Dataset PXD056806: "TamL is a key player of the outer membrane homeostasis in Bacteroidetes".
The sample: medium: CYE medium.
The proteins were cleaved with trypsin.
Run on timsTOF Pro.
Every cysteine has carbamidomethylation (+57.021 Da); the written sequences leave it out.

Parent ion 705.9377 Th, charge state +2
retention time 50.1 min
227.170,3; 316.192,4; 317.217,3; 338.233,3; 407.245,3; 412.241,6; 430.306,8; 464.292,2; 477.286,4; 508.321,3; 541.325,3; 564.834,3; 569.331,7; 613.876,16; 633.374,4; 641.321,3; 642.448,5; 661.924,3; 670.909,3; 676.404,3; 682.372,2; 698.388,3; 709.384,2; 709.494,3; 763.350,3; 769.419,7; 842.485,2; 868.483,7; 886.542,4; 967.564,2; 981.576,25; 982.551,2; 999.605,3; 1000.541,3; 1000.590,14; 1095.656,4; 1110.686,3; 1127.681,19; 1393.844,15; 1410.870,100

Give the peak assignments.
317.217: y3
430.306: y4
642.448: y6
1127.681: y10
613.876: y11++
769.419: b7
868.483: b8
981.576: b9
982.551: y9-NH3
508.321: b5-H2O
1410.870: precursor

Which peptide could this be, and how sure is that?
ALVKNNEVLIAVK (99%)

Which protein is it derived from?
RND transporter (BKM63_15975, A0A1J7BNW5), residues 68 to 80 (shared; other genes: 1).

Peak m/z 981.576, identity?
m/z 981.576 corresponds to b9, i.e. the first 9 residues (ALVKNNEVL), charge 1+.